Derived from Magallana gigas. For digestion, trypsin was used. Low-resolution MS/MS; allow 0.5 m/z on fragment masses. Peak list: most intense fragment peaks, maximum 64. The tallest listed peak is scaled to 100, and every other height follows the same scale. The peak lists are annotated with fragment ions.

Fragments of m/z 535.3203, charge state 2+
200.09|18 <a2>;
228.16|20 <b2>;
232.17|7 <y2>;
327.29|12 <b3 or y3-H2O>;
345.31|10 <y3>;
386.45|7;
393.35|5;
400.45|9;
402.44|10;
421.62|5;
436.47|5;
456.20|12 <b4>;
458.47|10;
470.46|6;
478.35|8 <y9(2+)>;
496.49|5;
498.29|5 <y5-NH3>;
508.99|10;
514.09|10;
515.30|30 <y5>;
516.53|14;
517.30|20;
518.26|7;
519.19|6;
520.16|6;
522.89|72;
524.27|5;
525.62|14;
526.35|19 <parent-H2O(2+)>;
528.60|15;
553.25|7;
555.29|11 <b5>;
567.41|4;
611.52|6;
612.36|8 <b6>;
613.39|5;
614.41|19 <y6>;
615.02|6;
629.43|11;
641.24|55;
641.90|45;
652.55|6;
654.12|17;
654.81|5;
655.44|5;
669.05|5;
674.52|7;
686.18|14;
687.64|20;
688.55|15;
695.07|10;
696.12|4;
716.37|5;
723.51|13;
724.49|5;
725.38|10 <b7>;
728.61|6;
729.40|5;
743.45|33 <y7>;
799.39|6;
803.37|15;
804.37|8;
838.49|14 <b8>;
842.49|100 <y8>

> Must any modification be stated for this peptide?
Nope.

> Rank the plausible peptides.
NIVEVGILGR (confidence 99%)

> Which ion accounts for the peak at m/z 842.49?
The ion observed at m/z 842.49 is y8. It represents the last 8 residues (VEVGILGR), charge 1+.